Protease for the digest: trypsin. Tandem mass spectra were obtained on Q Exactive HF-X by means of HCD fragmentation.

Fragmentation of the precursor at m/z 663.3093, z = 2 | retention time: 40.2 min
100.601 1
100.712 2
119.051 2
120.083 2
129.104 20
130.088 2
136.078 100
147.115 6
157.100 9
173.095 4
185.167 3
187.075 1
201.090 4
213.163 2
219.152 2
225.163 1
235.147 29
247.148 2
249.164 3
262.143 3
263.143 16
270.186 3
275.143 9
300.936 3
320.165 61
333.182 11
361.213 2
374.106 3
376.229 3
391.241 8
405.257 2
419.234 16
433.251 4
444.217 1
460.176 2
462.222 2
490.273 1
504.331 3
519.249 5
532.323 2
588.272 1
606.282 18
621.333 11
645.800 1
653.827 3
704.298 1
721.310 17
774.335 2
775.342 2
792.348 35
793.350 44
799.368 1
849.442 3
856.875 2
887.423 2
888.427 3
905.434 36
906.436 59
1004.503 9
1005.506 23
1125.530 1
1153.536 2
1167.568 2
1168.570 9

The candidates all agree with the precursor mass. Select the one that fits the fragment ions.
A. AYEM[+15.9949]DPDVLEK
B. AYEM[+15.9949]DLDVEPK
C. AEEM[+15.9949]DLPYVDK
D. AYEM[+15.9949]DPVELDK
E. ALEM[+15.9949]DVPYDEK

Option C.

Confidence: almost certain, 99%
Labelled peaks: 147.12 [y1], 262.14 [y2], 361.21 [y3], 621.33 [y5], 849.44 [y7], 1125.53 [y9], 201.09 [b2], 129.10 [y1-H2O], 130.09 [y1-NH3], 173.10 [a2], 136.08 [Y immonium]
Another precursor seems to contribute: GVYVLADSGEGEK, 2+, precursor 662.34. Ions: 157.10 [b2], 320.17 [b3], 333.18 [y3], 419.23 [b4], 519.25 [y5], 532.32 [b5], 606.28 [y6], 721.31 [y7], 792.35 [y8], 905.43 [y9], 1004.50 [y10], 1167.57 [y11]